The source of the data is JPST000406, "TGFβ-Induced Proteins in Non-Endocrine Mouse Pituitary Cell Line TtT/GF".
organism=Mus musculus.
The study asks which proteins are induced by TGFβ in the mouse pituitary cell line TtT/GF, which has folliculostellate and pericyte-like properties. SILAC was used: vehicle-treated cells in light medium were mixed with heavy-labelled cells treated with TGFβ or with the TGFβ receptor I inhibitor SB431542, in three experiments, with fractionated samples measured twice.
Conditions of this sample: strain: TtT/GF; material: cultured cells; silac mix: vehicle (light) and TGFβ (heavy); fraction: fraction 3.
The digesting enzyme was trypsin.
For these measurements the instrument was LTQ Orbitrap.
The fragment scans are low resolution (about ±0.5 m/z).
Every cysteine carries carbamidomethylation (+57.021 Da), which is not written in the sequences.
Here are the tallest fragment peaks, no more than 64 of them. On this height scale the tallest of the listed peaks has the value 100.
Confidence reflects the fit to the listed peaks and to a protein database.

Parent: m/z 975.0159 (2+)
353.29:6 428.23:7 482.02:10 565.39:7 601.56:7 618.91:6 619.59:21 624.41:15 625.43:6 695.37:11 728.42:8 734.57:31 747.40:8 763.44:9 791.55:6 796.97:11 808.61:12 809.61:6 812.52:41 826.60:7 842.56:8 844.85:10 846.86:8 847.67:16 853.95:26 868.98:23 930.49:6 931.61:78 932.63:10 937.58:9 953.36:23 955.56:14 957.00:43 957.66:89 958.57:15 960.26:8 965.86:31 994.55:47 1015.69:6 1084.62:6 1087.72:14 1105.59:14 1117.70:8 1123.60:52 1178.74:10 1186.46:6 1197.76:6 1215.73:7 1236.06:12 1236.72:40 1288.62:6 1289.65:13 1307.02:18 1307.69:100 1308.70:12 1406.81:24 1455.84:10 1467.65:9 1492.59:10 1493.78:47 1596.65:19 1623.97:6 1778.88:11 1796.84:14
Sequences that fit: {"LENVSVALEFLDHESIK[Label:13C(6)]": "very high, 99%"}
Formula: C81[13C]6H139N21O29
Calculated monoisotopic mass: 1948.0249 Da
Share of listed intensity explained: 53%
Backbone bonds with an ion: 14 of 16
Organism: Mus musculus
Observed mass: 1948.017 Da
Ion assignments: 353.29 (y3); 847.67 (y7); 994.55 (y8); 1123.60 (y9); 1236.72 (y10); 618.91 (y10(2+)); 1307.69 (y11); 1406.81 (y12); 1493.78 (y13); 747.40 (y13(2+)); 796.97 (y14(2+)); 853.95 (y15(2+)); 826.60 (b8); 955.56 (b9); 1215.73 (b11); 1467.65 (b13); 842.56 (b15(2+)); 1796.84 (b16); 1105.59 (y9-H2O); 1289.65 (y11-H2O); 624.41 (b6-H2O); 695.37 (b7-H2O); 808.61 (b8-H2O); 937.58 (b9-H2O); 1084.62 (b10-H2O); 1197.76 (b11-H2O); 1778.88 (b16-H2O); 428.23 (a4); 734.57 (b13(2+) or y6); 965.86 (parent-H2O(2+)); 1308.70 (y11 M+1)